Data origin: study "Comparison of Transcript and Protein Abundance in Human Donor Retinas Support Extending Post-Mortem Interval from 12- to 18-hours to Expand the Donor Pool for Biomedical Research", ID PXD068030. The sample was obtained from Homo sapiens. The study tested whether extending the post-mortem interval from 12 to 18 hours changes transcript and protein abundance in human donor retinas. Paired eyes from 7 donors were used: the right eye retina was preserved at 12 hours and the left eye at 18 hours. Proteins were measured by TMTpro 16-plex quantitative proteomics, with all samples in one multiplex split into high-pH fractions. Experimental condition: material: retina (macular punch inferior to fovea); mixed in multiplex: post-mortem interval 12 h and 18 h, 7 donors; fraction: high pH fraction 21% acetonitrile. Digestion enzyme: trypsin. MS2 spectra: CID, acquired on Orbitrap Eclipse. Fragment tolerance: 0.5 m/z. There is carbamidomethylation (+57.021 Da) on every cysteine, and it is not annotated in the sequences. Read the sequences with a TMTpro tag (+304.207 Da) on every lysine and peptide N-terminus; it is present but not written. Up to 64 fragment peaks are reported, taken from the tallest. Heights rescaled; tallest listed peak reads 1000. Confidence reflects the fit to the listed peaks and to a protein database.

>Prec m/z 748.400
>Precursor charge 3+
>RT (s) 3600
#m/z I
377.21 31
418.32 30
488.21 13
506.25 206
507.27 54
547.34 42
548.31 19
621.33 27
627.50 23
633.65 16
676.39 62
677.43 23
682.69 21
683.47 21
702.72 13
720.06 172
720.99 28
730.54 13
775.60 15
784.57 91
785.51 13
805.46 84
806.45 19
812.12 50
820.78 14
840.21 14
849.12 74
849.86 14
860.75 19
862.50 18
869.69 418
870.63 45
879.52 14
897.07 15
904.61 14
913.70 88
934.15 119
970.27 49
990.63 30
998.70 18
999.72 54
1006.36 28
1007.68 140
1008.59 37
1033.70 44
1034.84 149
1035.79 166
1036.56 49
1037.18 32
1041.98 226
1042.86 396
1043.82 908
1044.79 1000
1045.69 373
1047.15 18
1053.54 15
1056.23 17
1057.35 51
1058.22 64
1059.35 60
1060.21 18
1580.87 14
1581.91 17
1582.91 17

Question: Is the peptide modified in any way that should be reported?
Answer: The answer is no.

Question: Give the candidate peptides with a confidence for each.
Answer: {"LEEEGQSLKDEMAR": "99%"}

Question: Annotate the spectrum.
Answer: 377.21 [y3], 418.32 [b1], 506.25 [y4], 507.27 [y4 isotope], 547.34 [b2], 548.31 [b2 isotope], 621.33 [y5], 627.50 [y8^2+], 676.39 [b3], 677.43 [b3 isotope], 720.06 [y10^2+], 784.57 [y11^2+], 805.46 [b4], 806.45 [b4 isotope], 812.12 [b9^2+], 849.12 [y12^2+], 869.69 [b10^2+], 913.70 [y13^2+], 934.15 [b11^2+], 999.72 [b12^2+], 1034.84 [b13^2+]

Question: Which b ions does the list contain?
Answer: b1, b2, b3, b4, b9, b10, b11, b12 and b13.

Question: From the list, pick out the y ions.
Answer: y3, y4, y5, y8, y10, y11, y12 and y13.